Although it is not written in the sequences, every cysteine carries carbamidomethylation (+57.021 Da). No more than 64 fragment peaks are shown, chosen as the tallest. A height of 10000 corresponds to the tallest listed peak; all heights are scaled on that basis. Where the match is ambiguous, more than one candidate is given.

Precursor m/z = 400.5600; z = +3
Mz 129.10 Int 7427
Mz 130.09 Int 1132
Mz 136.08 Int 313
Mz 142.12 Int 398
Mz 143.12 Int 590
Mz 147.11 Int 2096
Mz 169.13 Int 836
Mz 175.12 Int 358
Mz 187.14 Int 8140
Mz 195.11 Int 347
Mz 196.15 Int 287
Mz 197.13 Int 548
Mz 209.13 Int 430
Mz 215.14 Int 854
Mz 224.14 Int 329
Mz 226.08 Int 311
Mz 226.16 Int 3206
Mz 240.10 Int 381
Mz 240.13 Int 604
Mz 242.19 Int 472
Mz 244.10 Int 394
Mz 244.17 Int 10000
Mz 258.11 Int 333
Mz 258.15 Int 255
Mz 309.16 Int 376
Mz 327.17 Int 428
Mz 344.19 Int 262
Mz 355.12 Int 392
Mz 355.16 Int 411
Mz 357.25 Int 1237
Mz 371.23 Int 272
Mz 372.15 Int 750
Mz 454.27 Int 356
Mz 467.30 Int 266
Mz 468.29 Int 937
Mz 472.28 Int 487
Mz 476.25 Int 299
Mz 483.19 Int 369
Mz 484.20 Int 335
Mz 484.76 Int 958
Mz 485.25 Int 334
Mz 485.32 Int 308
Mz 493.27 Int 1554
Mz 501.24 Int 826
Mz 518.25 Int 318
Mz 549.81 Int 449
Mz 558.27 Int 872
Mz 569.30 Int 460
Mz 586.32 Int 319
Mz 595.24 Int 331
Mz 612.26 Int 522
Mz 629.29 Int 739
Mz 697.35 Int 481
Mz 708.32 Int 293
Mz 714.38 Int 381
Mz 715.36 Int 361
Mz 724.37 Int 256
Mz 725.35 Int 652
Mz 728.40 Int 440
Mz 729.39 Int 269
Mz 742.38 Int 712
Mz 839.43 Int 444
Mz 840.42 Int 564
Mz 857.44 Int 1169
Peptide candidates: {"TLKENEQIPK": "99%"}
Elemental formula: C52H90N14O18
Theoretical neutral mass: 1198.6558 Da
Share of listed intensity explained: 78%
Protein: N-chimaerin (CHN1, P15882)
Taxon: Homo sapiens
Measured neutral mass: 1198.658 Da
Assigned peaks:
mz,ion
147.11,y1+
244.17,y2+
357.25,y3+
728.40,y6+
857.44,y7+
493.27,y8++
549.81,y9++
215.14,b2+
472.28,b4+
586.32,b5+
715.36,b6+
129.10,y1-H2O+
130.09,y1-NH3+
226.16,y2-H2O+
467.30,y4-H2O+
468.29,y4-NH3+
839.43,y7-H2O+
840.42,y7-NH3+
484.76,y8-NH3++
197.13,b2-H2O+
454.27,b4-H2O+
569.30,b5-NH3+
697.35,b6-H2O+
187.14,a2+
226.08,EN-H2O internal
240.10,EQ-H2O internal
240.13,KE-H2O internal
242.19,LK internal
244.10,EN internal
258.11,EQ internal
258.15,KE internal
371.23,LKE internal
372.15,NEQ internal

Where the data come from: Source species: Homo sapiens. Fragmented using HCD.